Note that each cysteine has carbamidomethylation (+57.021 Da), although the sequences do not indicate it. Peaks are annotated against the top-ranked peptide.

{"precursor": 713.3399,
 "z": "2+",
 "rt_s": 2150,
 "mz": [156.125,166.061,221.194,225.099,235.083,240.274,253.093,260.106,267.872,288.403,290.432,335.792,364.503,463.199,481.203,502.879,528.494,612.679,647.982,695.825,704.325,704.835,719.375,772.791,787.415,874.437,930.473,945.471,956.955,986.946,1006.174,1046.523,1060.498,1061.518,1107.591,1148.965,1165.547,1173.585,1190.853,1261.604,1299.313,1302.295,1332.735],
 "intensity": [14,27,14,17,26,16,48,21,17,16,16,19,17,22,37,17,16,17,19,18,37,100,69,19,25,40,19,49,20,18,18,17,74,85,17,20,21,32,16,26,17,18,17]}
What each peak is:
1060.50	y11
945.47	y10
253.09	b2
874.44	y9
481.20	b4
1173.59	y12
166.06	b1
235.08	b2-H2O
463.20	b9^2
225.10	a2
Peptide call: [Formyl]-HSLDASQGTATGPR (moderate); alternatively HS[Formyl]LDASQGTATGPR (very weak)
The fragments leave the site open.
Protein match: Pyruvate dehydrogenase protein X component, mitochondrial (Pdhx, Q8BKZ9)
Residues: 195-208
Neutral mass: 1424.665 Da

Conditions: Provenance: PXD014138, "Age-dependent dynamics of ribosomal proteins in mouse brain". In terms of species, the sample is from Mus musculus. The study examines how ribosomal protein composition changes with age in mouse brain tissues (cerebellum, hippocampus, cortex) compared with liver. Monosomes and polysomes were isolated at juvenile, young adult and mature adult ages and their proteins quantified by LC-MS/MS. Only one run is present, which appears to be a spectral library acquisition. Experimental condition: strain: CD-1 IGS. Proteins were cut into peptides with trypsin. For these measurements the instrument was Orbitrap Fusion.